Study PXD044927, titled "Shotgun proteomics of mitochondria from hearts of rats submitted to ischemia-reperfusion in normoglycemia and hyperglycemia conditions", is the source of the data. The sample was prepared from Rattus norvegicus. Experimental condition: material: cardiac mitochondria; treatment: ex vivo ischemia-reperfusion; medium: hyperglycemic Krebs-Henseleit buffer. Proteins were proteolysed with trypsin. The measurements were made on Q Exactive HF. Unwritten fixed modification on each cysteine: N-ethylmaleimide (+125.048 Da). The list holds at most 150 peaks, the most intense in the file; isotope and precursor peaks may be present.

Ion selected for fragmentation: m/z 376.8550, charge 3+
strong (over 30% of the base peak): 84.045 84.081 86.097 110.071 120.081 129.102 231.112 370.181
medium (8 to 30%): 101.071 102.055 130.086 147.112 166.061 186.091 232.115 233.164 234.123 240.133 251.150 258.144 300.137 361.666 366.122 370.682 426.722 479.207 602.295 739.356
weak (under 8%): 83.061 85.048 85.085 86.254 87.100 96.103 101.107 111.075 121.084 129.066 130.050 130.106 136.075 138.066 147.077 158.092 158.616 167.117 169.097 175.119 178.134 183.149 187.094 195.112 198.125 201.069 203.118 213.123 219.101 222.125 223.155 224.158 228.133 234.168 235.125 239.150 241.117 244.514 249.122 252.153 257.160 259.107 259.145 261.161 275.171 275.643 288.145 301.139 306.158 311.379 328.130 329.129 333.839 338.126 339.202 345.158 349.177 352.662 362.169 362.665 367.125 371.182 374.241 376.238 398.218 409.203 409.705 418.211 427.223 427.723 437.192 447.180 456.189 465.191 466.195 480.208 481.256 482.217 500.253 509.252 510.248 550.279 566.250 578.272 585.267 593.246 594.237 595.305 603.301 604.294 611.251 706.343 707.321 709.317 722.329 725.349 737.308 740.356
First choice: EFLHCVQK (99%)
Molecular formula: C51H77N13O14S; Monoisotopic mass: 1127.5434 Da; Bond coverage: 7 of 7; Organism: Rattus norvegicus; Observed mass: 1127.543 Da
Fragment matches: 84.045 (E-H2O immonium) | 84.081 (K-NH3 immonium) | 85.048 (E-H2O immonium M+1) | 85.085 (K-NH3 immonium M+1) | 86.097 (L/I immonium) | 87.100 (L/I immonium M+1) | 101.071 (Q immonium) | 101.107 (K immonium) | 102.055 (a1) | 110.071 (H immonium) | 111.075 (H immonium M+1) | 120.081 (F immonium) | 121.084 (F immonium M+1) | 129.102 (y1-H2O) | 130.086 (y1-NH3) | 130.106 (y1-H2O M+1) | 147.112 (y1) | 223.155 (internal LH-CO) | 224.158 (internal LH-CO M+1) | 228.133 (internal VQ) | 233.164 (internal FL-CO) | 234.168 (internal FL-CO M+1) | 249.122 (a2) | 251.150 (internal LH) | 252.153 (internal LH M+1) | 257.160 (y2-H2O) | 258.144 (y2-NH3) | 259.107 (b2-H2O) | 259.145 (y2-NH3 M+1) | 261.161 (internal FL) | 275.171 (y2) | 300.137 (internal CV-CO) | 301.139 (internal CV-CO M+1) | 328.130 (internal CV) | 333.839 (y7³⁺) | 338.126 (internal HC-CO) | 361.666 (y5-NH3²⁺) | 362.169 (y5-NH3²⁺ M+1) | 366.122 (internal HC) | 367.125 (internal HC M+1) | 370.181 (y5²⁺) | 370.682 (y5²⁺ M+1) | 371.182 (y5²⁺ M+2) | 374.241 (y3) | 398.218 (internal FLH) | 418.211 (y6-NH3²⁺) | 426.722 (y6²⁺) | 427.223 (y6²⁺ M+1) | 427.723 (y6²⁺ M+2) | 456.189 (internal CVQ) | 465.191 (internal HCV) | 466.195 (internal HCV M+1) | 479.207 (internal LHC) | 480.208 (internal LHC M+1) | 500.253 (y7²⁺) | 509.252 (b4-H2O) | 578.272 (internal LHCV) | 585.267 (y4-NH3) | 593.246 (internal HCVQ) | 602.295 (y4) | 603.301 (y4 M+1) | 722.329 (y5-NH3) | 737.308 (b5-H2O) | 739.356 (y5) | 740.356 (y5 M+1)